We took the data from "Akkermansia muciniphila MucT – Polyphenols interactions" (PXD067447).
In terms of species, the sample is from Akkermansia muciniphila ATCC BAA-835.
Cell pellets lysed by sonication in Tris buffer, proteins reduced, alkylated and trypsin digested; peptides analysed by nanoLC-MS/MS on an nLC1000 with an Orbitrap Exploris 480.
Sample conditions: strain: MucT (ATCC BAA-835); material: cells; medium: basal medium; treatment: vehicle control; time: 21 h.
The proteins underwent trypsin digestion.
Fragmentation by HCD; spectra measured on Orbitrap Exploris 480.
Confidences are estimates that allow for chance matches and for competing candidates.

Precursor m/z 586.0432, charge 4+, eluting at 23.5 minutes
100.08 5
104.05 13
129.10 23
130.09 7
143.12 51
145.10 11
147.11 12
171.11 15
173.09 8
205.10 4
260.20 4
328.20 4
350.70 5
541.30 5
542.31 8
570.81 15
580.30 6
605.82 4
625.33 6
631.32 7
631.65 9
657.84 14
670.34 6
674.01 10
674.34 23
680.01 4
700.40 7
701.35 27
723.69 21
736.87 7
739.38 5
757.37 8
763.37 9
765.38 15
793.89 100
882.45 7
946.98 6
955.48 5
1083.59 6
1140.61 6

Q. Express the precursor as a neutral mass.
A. Applying (m/z − 1.00728) × 4 yields 2340.144 Da.

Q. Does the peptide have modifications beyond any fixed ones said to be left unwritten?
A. No modification to report.

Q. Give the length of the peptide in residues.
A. It has 19 residues.

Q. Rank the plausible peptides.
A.
* ATMQQQKWEEAKSFRDVMK	99%

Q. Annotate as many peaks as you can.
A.
* 129.10 = y1-H2O+
* 723.69 = y17+++
* 104.05 = imm. M
* 147.11 = y1+
* 145.10 = a2+
* 763.37 = y12++
* 173.09 = b2+
* 757.37 = y18+++
* 130.09 = y1-NH3+
* 882.45 = y7+
* 631.32 = y5-NH3+
* 670.34 = y11++
* 946.98 = y15-NH3++
* 955.48 = y15++
* 541.30 = y9++
* 680.01 = y16+++
* 605.82 = y10++

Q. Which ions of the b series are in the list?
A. b2.

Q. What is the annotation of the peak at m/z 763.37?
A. m/z 763.37: y12++, the last 12 residues (WEEAKSFRDVMK), charge 2+.

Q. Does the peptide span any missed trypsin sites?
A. Count: 3. Location: after K7, K12 and R15.